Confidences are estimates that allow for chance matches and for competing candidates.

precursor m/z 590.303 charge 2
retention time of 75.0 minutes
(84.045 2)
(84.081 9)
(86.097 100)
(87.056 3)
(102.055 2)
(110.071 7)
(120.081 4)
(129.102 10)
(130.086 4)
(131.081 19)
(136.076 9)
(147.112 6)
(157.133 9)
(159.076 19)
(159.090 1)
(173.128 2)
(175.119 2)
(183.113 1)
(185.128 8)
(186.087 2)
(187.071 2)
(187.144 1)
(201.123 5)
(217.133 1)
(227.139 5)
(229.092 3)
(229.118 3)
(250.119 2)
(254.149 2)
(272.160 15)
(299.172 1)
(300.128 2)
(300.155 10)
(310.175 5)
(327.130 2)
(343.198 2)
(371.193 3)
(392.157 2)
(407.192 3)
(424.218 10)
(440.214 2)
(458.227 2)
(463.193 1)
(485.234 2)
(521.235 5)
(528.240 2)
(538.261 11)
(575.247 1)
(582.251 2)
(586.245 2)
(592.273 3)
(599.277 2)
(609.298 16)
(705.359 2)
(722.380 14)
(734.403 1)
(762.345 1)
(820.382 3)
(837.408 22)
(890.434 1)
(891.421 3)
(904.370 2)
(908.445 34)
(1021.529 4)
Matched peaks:
  147.112 y1 +K
  310.175 y2 +Y
  424.218 y3 +N
  538.261 y4 +N
  609.298 y5 +A
  722.380 y6 +L
  837.408 y7 +D
  908.445 y8 +A
  1021.529 y9 +I
  159.076 b2 +SA
  272.160 b3 +I
  343.198 b4 +A
  458.227 b5 +D
  129.102 y1-H2O
  130.086 y1-NH3
  407.192 y3-NH3
  521.235 y4-NH3
  592.273 y5-NH3
  705.359 y6-NH3
  820.382 y7-NH3
  890.434 y8-H2O
  891.421 y8-NH3
  254.149 b3-H2O
  440.214 b5-H2O
  131.081 a2
  157.133 internal AI-CO
  185.128 internal AI
  186.087 internal AN
  187.071 internal AD
  201.123 internal DL-CO
  229.092 internal NN
  229.118 internal DL
  299.172 internal LAN
  300.128 internal ANN
  300.155 internal IAD
  371.193 internal AIAD
  392.157 internal NNY
  463.193 internal ANNY
  84.081 immonium K-NH3
  86.097 immonium L/I
  87.056 immonium N
  136.076 immonium Y
Candidate: SAIADLANNYK - 99%
Mods: none; Molecular formula: C51H82N14O18; Backbone bonds with an ion: 9 of 10; From protein: Aconitate hydratase, mitochondrial (MEDL_32490, A0A8S3SJQ9); Protein positions: 240-250; Precursor neutral mass: 1178.591 Da

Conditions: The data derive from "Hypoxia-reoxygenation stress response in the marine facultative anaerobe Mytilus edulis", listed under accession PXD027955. The sample originates from Mytilus edulis. Sample details: material: digestive gland mitochondria; extract: phosphoprotein enrichment; treatment: normoxic control. The digesting enzyme was trypsin. Data were collected on Q Exactive.